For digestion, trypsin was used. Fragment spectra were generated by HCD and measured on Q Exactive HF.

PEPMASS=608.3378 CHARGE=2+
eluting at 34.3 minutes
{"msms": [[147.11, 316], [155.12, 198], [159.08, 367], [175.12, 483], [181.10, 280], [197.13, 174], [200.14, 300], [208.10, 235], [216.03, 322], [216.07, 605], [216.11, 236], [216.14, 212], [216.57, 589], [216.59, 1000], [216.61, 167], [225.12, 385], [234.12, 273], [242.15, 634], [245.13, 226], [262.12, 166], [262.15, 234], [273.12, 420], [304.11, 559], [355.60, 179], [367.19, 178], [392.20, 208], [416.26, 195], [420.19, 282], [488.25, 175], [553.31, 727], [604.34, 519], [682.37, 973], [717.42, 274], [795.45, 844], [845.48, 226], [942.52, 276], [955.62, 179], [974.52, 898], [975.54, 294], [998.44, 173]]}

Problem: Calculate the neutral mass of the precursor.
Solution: The m/z less the proton mass (1.00728), all multiplied by 2, is 1214.661 Da.

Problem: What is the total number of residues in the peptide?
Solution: 10 residues long.

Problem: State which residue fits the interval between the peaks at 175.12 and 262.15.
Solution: The match is serine (S): gap 87.03, residue mass 87.03.

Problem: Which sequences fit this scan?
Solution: LQEQLTQLSR
Match probability: 0.99

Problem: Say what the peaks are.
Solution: y1 +R = 175.12 | y2 +S = 262.15 | y5 +TQL = 604.34 | y6 +L = 717.42 | y7 +Q = 845.48 | y8 +E = 974.52 | b2 +LQ = 242.15 | y2-17 = 245.13 | b2-17 = 225.12

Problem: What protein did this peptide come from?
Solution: Ciliary rootlet coiled-coil, rootletin (CROCC, E1BBS9), residues 808 to 817.